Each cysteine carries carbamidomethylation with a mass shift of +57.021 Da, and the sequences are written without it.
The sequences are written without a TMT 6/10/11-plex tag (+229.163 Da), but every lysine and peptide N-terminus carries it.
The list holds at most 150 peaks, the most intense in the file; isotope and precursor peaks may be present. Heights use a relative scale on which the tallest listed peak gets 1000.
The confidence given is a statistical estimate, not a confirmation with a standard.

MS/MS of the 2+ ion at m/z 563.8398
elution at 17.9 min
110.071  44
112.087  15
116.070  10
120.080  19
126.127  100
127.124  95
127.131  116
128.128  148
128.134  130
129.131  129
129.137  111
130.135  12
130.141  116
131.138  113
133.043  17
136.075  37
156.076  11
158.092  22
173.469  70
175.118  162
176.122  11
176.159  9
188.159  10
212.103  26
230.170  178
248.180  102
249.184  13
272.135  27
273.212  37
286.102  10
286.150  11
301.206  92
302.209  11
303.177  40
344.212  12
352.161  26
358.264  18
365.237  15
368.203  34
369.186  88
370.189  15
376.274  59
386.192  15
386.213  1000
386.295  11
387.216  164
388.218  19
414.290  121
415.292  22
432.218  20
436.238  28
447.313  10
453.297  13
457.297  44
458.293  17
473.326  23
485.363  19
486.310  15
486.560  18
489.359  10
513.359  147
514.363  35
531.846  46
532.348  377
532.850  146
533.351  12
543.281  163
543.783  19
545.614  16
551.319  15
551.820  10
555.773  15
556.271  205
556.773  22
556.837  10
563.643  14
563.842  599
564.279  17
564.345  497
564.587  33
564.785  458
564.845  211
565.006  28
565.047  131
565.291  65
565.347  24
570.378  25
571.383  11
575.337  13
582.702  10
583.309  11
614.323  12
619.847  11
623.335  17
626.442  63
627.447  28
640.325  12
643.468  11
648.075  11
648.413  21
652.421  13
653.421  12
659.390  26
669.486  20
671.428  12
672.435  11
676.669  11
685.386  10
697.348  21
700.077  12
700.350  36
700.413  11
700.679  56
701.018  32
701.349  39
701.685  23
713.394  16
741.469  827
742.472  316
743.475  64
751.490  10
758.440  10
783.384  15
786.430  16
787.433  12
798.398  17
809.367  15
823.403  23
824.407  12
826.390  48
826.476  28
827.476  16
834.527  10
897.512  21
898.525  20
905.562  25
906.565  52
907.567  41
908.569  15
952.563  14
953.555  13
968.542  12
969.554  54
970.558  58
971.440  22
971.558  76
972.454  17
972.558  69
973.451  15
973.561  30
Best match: ALVIDPNR, very high, 99%
Mods: only the fixed ones
Molecular formula: C47[13C]4H88N13[15N]O14
Calculated monoisotopic mass: 1125.6709 Da
Precursor mass error: -5.2 ppm
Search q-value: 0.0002
From protein: NADH-ubiquinone oxidoreductase-like protein (CTHT_0063510, G0SEF0)
Residues whose order the peaks leave open: P6-N7
Identified fragments: 112.087 imm. R-NH3; 126.127 reporter; 127.124 reporter; 127.131 reporter; 128.128 reporter; 128.134 reporter; 129.131 reporter; 129.137 reporter; 130.135 reporter; 130.141 reporter; 131.138 reporter; 158.092 y1-NH3; 175.118 y1; 176.122 y1 13C; 212.103 internal PN; 230.170 intact tag; 272.135 y2-NH3; 273.212 a1; 301.206 b1; 302.209 b1 13C; 368.203 y3-H2O; 369.186 y3-NH3; 370.189 y3-NH3 13C; 386.213 y3; 386.295 a2; 387.216 y3 13C; 388.218 y3 13C2; 414.290 b2; 415.292 b2 13C; 485.363 a3; 513.359 b3; 514.363 b3 13C; 563.842 precursor(2+); 564.345 precursor(2+) 13C; 564.845 precursor(2+) 13C2; 614.323 y5; 626.442 b4; 627.447 b4 13C; 713.394 y6; 741.469 b5; 742.472 b5 13C; 743.475 b5 13C2; 826.476 y7; 827.476 y7 13C; 952.563 b7

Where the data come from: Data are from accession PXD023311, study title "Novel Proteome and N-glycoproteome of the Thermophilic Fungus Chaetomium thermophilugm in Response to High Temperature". Organism(s): Thermochaetoides thermophila. Experimental condition: strain: CGMCC 3.17990; material: mycelium; medium: CCM medium; time: 3 days growth; temperature: 30, 50 and 55 °C mixed in one TMT set; fraction: 10. The peptides result from digestion with trypsin. Instrument: Q Exactive Plus (fragmentation by HCD).